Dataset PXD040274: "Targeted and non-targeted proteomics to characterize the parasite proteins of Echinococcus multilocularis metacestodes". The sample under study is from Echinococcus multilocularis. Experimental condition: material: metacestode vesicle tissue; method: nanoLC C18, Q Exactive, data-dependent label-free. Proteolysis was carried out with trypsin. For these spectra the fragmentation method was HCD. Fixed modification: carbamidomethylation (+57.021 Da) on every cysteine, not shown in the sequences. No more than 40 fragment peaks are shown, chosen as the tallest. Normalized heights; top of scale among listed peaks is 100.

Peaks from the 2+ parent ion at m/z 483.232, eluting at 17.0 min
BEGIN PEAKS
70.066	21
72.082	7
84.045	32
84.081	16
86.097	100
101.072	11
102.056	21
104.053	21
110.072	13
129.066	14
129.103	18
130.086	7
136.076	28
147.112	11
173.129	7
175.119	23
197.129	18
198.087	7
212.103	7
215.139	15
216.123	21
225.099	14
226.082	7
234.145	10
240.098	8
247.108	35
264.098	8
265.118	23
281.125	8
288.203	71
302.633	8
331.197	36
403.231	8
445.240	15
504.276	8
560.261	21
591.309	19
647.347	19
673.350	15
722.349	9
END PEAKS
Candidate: EYLDNPSK
ID confidence: 0.99
Next best: -
PTMs: none; Chemical formula: C42H64N10O16; Theoretical neutral mass: 964.4502 Da; Bond coverage: 6 of 7; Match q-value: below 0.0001; From protein: 60S acidic ribosomal protein P0 (A0A068Y9A4); Species: Echinococcus multilocularis; Order taken from the database: E1-Y2
What each peak is: 147.11 = y1 | 234.15 = y2 | 331.20 = y3 | 445.24 = y4 | 560.26 = y5 | 673.35 = y6 | 129.10 = y1-H2O | 130.09 = y1-NH3 | 102.06 = a1 | 265.12 = a2 | 212.10 = int. NP | 70.07 = immonium P | 84.05 = immonium E-H2O | 84.08 = immonium K-NH3 | 86.10 = immonium L/I | 136.08 = immonium Y